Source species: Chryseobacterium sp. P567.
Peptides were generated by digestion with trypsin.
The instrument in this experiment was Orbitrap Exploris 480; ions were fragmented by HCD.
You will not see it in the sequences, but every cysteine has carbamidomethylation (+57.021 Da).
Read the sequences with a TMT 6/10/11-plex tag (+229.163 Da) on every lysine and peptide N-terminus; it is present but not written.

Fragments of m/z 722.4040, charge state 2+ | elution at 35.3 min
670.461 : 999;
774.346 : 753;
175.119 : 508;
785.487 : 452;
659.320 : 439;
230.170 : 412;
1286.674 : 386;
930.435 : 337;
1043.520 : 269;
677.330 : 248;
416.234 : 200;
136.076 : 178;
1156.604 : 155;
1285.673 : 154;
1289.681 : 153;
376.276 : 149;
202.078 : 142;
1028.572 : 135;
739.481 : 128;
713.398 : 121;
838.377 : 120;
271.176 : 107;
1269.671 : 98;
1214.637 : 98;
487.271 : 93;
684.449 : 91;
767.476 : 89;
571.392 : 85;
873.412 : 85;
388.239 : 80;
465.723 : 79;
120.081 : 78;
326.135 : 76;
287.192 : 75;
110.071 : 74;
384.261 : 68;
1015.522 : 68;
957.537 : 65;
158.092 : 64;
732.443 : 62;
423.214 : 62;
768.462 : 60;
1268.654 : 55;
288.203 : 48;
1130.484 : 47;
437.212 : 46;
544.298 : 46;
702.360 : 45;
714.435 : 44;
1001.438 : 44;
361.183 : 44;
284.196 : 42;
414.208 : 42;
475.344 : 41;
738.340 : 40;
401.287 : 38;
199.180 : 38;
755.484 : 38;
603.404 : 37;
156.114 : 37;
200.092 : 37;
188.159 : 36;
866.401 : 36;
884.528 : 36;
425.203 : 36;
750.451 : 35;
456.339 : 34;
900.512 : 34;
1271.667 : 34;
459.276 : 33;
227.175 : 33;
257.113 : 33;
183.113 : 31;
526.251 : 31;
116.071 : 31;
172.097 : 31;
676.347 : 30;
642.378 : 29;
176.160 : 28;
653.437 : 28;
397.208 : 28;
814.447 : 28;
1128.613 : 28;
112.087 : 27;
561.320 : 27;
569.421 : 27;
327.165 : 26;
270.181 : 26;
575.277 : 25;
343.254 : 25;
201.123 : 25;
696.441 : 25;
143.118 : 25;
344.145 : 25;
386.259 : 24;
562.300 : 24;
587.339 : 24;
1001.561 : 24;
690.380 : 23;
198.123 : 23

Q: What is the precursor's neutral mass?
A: Take the m/z, subtract 1.00728, multiply what remains by 2, and you get 1442.793 Da.

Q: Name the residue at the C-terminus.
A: Arginine, R.

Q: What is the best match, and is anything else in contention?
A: GEAGDN[+0.9840]VGLLLR
Confidence in the match: almost certain, 99%

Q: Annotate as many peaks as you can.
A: 670.46 y6+; 774.35 b6+; 175.12 y1+; 785.49 y7+; 659.32 b5+; 230.17 cleaved tag; 930.44 b8+; 1043.52 b9+; 416.23 b2+; 1156.60 b10+; 1028.57 y10+; 713.40 precursor-H2O++; 271.18 y2-NH3+; 487.27 b3+; 571.39 y5+; 873.41 b7+; 388.24 a2+; 287.19 b1+; 384.26 y3-NH3+; 1015.52 a9+; 957.54 y9+; 158.09 y1-NH3+; 768.46 y7-NH3+; 288.20 y2+; 544.30 b4+; 284.20 int(GLL); 401.29 y3+; 199.18 int(LL-CO); 900.51 y8+; 459.28 a3+; 227.18 int(LL); 653.44 y6-NH3+; 1128.61 a10+; 112.09 R-NH3 immonium; 270.18 int(VGL)

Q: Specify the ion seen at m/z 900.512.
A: Peak m/z 900.512 -> y8+: the last 8 residues (DNVGLLLR), charge 1+.

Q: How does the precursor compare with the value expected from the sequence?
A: Calculation gives m/z 722.4039, hence an error of +0.2 ppm.

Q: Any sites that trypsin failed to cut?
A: There are none.